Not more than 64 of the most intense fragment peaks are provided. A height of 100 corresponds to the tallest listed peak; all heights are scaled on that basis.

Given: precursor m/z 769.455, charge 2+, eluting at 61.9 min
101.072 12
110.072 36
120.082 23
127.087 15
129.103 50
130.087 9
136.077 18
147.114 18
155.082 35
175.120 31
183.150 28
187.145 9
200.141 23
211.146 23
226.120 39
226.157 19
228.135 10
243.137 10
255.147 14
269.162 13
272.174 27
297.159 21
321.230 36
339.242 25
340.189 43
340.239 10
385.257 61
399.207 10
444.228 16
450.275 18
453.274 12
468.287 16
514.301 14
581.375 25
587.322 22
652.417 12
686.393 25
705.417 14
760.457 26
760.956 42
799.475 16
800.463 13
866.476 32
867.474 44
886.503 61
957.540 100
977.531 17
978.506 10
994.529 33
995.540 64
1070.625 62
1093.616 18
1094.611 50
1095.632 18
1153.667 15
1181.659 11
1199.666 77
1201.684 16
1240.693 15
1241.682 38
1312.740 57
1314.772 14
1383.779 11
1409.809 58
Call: KPIEIASLVSDIPR [almost certain, 99%]
Matched intensity: 56%
Bonds covered: 12 of 13
Protein: Nuclear control of ATPase protein 2 (NCA2, Q12374)
Position in protein: 214-227
Measured neutral mass: 1536.895 Da
Residues the ladder does not order: S10-D11
Fragment annotation:
  175.120 y1
  183.150 int(PI-28)
  211.146 int(PI)
  226.157 b2
  243.137 int(IE)
  255.147 y2-17
  272.174 y2
  321.230 b3-18
  339.242 b3
  340.189 int(PIE)
  385.257 y3
  450.275 b4-18
  453.274 int(PIEI)
  468.287 b4
  581.375 b5
  587.322 y5
  652.417 b6
  686.393 y6
  705.417 y13^2+
  760.457 p-18^2+
  760.956 p-17^2+
  799.475 y7
  886.503 y8
  957.540 y9
  1070.625 y10
  1153.667 b11
  1181.659 y11-18
  1199.666 y11
  1312.740 y12
  1409.809 y13
Looks chimeric with: GPAAFVQGTTATIFR, 2+, precursor 768.92. Ions: b2 155.082, b3 226.120, b4 297.159, b5 444.228, y8 866.476, y10 1093.616

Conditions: Sample source (organism): Saccharomyces cerevisiae. The sample: material: mitochondria; genotype: wild type; method: Orbitrap Exploris 480, DDA positive mode. enzyme=trypsin. The peptide ions were fragmented by HCD.